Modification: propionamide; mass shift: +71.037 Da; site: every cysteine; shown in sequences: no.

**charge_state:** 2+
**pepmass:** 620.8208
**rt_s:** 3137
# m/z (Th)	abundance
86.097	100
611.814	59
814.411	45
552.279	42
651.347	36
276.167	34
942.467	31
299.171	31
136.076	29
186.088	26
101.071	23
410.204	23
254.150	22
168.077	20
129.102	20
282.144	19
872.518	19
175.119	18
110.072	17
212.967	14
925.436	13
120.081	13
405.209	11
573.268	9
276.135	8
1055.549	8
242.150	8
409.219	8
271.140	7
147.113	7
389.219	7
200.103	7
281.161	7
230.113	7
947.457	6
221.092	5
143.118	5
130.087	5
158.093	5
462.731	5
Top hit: QGIQYVFQ(deam)TR - very high
Mods: deamidation on Q8
Calculated mass: 1239.6248 Da
Error: +1.8 ppm
Backbone bonds with an ion: 8 of 9
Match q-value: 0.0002
Protein match: Alanine--glyoxylate aminotransferase (AGXT, A7MBF1)
Protein positions: 84-93
Neutral mass: 1239.627 Da
Explained peaks: {"175.12": "y1", "276.17": "y2", "405.21": "y3", "552.28": "y4", "651.35": "y5", "814.41": "y6", "942.47": "y7", "1055.55": "y8", "186.09": "b2", "299.17": "b3", "925.44": "y7-NH3", "462.73": "y7-H2O^2", "168.08": "b2-H2O", "281.16": "b3-H2O", "282.14": "b3-NH3", "409.22": "b4-H2O", "410.20": "b4-NH3", "573.27": "b5-NH3", "947.46": "b8-H2O", "101.07": "a1", "158.09": "a2", "611.81": "precursor-H2O^2", "242.15": "internal-IQ", "86.10": "imm L/I", "120.08": "imm F", "136.08": "imm Y"}

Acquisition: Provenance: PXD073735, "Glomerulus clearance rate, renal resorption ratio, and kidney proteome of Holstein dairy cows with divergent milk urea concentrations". This sample is of Bos taurus origin. Peptides were generated by digestion with trypsin. Analysis was carried out on Q Exactive HF.